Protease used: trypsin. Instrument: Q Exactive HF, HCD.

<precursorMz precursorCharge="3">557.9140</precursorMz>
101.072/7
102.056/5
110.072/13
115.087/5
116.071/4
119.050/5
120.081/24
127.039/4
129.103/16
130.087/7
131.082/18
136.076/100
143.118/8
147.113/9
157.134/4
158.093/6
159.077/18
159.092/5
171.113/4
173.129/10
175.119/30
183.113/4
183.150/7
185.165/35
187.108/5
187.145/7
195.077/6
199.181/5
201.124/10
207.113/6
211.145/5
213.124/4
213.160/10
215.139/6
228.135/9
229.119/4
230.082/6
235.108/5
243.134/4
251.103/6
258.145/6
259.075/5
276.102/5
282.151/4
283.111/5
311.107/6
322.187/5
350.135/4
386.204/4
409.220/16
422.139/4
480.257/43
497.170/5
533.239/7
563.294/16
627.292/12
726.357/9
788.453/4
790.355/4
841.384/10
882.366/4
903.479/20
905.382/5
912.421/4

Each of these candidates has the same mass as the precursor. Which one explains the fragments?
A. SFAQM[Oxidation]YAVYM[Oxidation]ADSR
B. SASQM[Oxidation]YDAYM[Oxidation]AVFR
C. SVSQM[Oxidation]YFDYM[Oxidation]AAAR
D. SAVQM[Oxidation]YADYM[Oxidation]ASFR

Choice D (SAVQM[Oxidation]YADYM[Oxidation]ASFR).

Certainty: 99%
Identified fragments: 175.119: y1, 322.187: y2, 409.220: y3, 480.257: y4, 627.292: y5, 790.355: y6, 905.382: y7, 159.077: b2, 258.145: b3, 386.204: b4, 533.239: b5, 882.366: b8, 158.093: y1-NH3, 563.294: y5-CH4SO, 726.357: y6-CH4SO, 841.384: y7-CH4SO, 912.421: y8-CH4SO, 131.082: a2, 143.118: internal AV-CO, 171.113: internal AV, 207.113: internal YA-CO, 228.135: internal VQ, 235.108: internal YA, 276.102: internal QM[Oxidation], 283.111: internal M[Oxidation]Y-CO, 311.107: internal M[Oxidation]Y, 350.135: internal YAD, 497.170: internal M[Oxidation]YAD, 101.072: immonium Q, 120.081: immonium F, 136.076: immonium Y